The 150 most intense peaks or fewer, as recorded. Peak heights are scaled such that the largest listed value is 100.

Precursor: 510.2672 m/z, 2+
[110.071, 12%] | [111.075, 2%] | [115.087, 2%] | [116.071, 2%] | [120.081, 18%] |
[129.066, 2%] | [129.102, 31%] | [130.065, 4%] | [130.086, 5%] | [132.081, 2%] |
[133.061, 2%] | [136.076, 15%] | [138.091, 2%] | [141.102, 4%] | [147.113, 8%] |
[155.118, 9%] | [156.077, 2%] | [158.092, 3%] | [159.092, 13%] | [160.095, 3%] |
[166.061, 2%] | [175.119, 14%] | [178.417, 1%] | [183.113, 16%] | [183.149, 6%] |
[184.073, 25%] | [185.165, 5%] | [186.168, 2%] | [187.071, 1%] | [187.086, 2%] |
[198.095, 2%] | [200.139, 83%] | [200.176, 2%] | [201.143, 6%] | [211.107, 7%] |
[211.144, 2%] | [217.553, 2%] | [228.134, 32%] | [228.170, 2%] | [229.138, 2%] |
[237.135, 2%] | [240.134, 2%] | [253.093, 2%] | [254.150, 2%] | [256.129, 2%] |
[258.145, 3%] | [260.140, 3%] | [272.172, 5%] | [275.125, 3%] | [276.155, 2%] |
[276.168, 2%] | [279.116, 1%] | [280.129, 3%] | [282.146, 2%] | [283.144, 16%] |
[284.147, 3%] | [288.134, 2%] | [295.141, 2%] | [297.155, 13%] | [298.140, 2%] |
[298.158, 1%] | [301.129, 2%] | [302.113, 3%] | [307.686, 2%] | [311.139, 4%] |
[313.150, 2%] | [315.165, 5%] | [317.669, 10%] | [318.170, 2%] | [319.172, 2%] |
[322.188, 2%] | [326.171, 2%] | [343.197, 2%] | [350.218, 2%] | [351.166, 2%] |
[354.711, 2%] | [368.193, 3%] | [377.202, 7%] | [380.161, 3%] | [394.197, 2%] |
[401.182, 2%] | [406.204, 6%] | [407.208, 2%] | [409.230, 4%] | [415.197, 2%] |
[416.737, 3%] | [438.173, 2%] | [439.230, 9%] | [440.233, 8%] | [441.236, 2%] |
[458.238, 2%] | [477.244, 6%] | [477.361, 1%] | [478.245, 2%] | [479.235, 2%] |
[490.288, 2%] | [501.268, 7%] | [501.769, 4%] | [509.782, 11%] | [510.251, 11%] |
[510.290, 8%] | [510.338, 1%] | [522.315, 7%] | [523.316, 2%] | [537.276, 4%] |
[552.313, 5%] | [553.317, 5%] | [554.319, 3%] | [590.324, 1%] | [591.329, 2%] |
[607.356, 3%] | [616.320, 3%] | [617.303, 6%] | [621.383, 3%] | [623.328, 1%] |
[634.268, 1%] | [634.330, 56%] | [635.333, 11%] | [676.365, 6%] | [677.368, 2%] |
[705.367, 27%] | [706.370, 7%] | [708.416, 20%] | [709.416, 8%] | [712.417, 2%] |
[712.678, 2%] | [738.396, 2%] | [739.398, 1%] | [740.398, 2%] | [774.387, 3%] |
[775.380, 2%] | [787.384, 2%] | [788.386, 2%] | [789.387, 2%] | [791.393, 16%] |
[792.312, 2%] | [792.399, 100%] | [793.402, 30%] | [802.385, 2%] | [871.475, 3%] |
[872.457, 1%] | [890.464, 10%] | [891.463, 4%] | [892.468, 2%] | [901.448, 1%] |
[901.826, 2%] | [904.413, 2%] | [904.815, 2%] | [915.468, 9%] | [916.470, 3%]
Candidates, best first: {"NLSAPSQFR": "99%"}
Mods: none
Elemental formula: C44H70N14O14
Monoisotopic mass: 1018.5196 Da
Backbone bonds with an ion: 6 of 8
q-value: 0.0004
Species: Phaffia rhodozyma
Fragment ions: 175.119 -> y(1) | 322.188 -> y(2) | 537.276 -> y(4) | 634.330 -> y(5) | 317.669 -> y(5)^2 | 705.367 -> y(6) | 792.399 -> y(7) | 228.134 -> b(2) | 315.165 -> b(3) | 158.092 -> y(1)-NH3 | 260.140 -> y(4)-H2O^2 | 616.320 -> y(5)-H2O | 617.303 -> y(5)-NH3 | 774.387 -> y(7)-H2O | 775.380 -> y(7)-NH3 | 211.107 -> b(2)-NH3 | 297.155 -> b(3)-H2O | 298.140 -> b(3)-NH3 | 368.193 -> b(4)-H2O | 200.139 -> a(2) | 256.129 -> internal SAP | 295.141 -> internal PSQ-H2O | 313.150 -> internal PSQ | 120.081 -> immonium F | 201.143 -> a(2)+i | 229.138 -> b(2)+i | 298.158 -> b(3)-H2O+i | 318.170 -> y(5)^2+i | 635.333 -> y(5)+i | 706.370 -> y(6)+i | 793.402 -> y(7)+i
Another precursor seems to contribute: KVDWLTEK, 2+, precursor 509.78. Ions: 147.113 -> y(1) | 228.170 -> b(2) | 276.155 -> y(2) | 343.197 -> b(3) | 377.202 -> y(3) | 490.288 -> y(4) | 676.365 -> y(5) | 791.393 -> y(6) | 890.464 -> y(7)

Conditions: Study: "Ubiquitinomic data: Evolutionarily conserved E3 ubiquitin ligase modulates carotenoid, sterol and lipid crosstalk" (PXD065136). Sample organism: Phaffia rhodozyma. Digest: trypsin. Spectra were recorded on Q Exactive HF-X using HCD fragmentation.